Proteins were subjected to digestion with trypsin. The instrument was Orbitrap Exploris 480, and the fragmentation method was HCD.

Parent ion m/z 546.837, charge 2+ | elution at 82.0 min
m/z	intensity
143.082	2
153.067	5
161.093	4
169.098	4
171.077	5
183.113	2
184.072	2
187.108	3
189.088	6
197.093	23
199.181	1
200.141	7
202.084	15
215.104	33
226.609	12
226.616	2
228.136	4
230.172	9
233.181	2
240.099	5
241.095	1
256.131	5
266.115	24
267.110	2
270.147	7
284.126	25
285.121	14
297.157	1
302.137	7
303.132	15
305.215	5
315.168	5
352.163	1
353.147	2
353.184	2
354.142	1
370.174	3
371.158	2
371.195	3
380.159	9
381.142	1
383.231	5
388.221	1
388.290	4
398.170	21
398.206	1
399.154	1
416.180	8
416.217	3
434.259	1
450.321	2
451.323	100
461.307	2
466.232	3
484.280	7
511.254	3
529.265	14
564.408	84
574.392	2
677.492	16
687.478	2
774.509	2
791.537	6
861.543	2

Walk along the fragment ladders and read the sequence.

The precursor sits at m/z 546.837 with charge 2+, so the neutral mass is 1091.659 Da.

y series, C-terminal end first, starting from the mass of water plus a proton (19.018):
y1 451.323: +432.305 = K(+304.21)
y2 564.408: +113.085 = L/I
y3 677.492: +113.084 = L/I
y4 791.537: +114.045 = N
MH+ - last y ion: 301.13 = unidentified residues

Take a proton (1.007) as the start and read the b series from the N-terminus:
b2 215.104: +214.097 = a gap that could be D + V
b3 302.137: +87.033 = S
b4 416.180: +114.043 = N
b5 529.265: +113.085 = L/I
From the end of the b ladder to the whole peptide (MH+, less water): 545.39 = a gap that could be K(+304.21) + L/I

These steps get as far as [214.097 Da]SNLLK(+304.21), leaving the gaps open. L is written for L/I.

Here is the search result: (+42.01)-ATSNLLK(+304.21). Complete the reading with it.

- (+42.01)-AT: calculated 214.095, observed 214.097
Calculated mass 1091.651 Da; observed 1091.659 Da.

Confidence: high, 99%
Identified fragments: 451.32 y(1)+, 564.41 y(2)+, 677.49 y(3)+, 791.54 y(4)+, 215.10 b(2)+, 302.14 b(3)+, 416.18 b(4)+, 529.27 b(5)+, 774.51 y(4)-NH3+, 861.54 y(5)-NH3+, 197.09 b(2)-H2O+, 284.13 b(3)-H2O+, 398.17 b(4)-H2O+, 399.15 b(4)-NH3+, 511.25 b(5)-H2O+, 187.11 a(2)+, 161.09 internal TS-CO, 171.08 internal TS-H2O, 184.07 internal SN-H2O, 189.09 internal TS, 200.14 internal NL-CO, 202.08 internal SN, 228.14 internal NL, 285.12 internal TSN-H2O, 297.16 internal SNL-H2O, 303.13 internal TSN, 315.17 internal SNL, 416.22 internal TSNL, 305.22 intact tag